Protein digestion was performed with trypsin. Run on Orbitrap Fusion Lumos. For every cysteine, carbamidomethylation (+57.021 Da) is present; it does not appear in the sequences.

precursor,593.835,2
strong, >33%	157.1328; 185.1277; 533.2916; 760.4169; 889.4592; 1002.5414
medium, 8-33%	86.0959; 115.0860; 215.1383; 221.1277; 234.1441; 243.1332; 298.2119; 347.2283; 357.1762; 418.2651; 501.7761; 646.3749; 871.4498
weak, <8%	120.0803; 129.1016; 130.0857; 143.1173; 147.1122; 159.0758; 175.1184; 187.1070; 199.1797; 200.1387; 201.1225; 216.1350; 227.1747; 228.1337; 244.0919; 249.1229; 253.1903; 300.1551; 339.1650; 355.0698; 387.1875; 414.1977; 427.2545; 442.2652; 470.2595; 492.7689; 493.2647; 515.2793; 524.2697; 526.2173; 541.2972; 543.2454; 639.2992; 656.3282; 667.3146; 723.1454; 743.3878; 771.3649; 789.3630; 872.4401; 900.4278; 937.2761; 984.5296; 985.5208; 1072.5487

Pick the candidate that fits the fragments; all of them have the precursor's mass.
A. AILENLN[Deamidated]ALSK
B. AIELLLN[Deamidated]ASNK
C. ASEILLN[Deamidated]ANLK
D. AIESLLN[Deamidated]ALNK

Option A, AILENLN[Deamidated]ALSK.

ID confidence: very strong
Fragment annotation: [(157.1328, "a2"), (1002.5414, "y9"), (889.4592, "y8"), (760.4169, "y7"), (533.2916, "y5"), (185.1277, "b2"), (418.2651, "y4"), (86.0959, "immonium L/I"), (234.1441, "y2"), (243.1332, "internal LE"), (215.1383, "internal LE-CO"), (646.3749, "y6"), (347.2283, "y3"), (298.2119, "b3"), (357.1762, "internal LEN"), (501.7761, "y9++"), (871.4498, "y8-H2O"), (872.4401, "y8-NH3"), (147.1122, "y1"), (743.3878, "y7-NH3"), (129.1016, "y1-H2O"), (199.1797, "internal IL-CO"), (216.1350, "y2-H2O"), (300.1551, "internal LN[Deamidated]A"), (985.5208, "y9-NH3"), (524.2697, "b5-NH3"), (200.1387, "internal NL-CO"), (493.2647, "y9-NH3++"), (984.5296, "y9-H2O"), (470.2595, "internal ILEN"), (227.1747, "internal IL"), (427.2545, "b4"), (130.0857, "y1-NH3"), (244.0919, "internal EN"), (414.1977, "internal NLN[Deamidated]A"), (228.1337, "internal NL"), (492.7689, "y9-H2O++"), (339.1650, "internal LEN-H2O"), (541.2972, "b5"), (201.1225, "internal LS"), (515.2793, "y5-H2O"), (387.1875, "internal N[Deamidated]ALS")]